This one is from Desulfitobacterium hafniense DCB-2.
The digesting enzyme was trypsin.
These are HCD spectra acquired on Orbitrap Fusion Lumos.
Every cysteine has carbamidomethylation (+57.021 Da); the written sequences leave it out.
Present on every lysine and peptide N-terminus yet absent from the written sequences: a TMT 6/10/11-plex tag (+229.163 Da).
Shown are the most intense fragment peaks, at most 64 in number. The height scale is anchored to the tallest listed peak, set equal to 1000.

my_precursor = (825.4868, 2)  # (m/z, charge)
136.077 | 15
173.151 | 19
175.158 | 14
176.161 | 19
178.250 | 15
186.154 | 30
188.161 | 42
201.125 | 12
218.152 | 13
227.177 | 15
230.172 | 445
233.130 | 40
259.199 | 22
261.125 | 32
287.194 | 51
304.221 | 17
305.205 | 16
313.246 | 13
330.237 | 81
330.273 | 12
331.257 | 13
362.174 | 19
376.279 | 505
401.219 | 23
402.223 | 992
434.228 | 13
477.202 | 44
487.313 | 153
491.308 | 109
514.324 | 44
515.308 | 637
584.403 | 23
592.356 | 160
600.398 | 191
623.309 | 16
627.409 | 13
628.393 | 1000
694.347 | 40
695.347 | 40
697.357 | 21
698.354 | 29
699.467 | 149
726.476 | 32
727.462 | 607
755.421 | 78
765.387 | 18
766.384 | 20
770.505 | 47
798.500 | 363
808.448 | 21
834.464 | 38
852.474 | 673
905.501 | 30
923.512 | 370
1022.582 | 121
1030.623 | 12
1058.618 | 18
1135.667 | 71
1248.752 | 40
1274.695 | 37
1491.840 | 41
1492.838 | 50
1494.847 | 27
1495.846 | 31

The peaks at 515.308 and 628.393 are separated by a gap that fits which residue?
That is a gap of 113.085, so it matches leucine or isoleucine (L/I) (residue mass 113.084).

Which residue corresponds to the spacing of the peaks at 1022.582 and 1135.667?
The two peaks differ by 113.085; this matches leucine or isoleucine (L/I), residue mass 113.084.

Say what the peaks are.
| m/z | ion |
|---|---|
| 628.393 | b4 |
| 402.223 | b2 |
| 852.474 | y5 |
| 515.308 | b3 |
| 727.462 | b5 |
| 376.279 | y1 |
| 230.172 | intact tag |
| 923.512 | y6 |
| 798.500 | b6 |
| 600.398 | a4 |
| 592.356 | y3 |
| 487.313 | a3 |
| 699.467 | a5 |
| 1022.582 | y7 |
| 491.308 | y2 |
| 755.421 | y4 |
| 1135.667 | y8 |
| 287.194 | b1 |
| 770.505 | a6 |
| 477.202 | int PYTD |
| 233.130 | int PY-CO |
| 1248.752 | y9 |
| 834.464 | y5-H2O |
| 1274.695 | b10 |
| 261.125 | int PY |
| 905.501 | y6-H2O |
| 259.199 | a1 |
| 362.174 | int PYT |
| 1058.618 | b8 |
| 136.077 | immonium Y |
| 227.177 | int IL |
| 1030.623 | a8 |

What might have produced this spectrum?
GDILVAPYTDK (prob. 99%)

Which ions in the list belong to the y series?
y1, y2, y3, y4, y5, y6, y7, y8 and y9.

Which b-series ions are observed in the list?
b1, b2, b3, b4, b5, b6, b8 and b10.

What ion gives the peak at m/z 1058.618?
Peak m/z 1058.618 -> b8: the first 8 residues (GDILVAPY), charge 1+.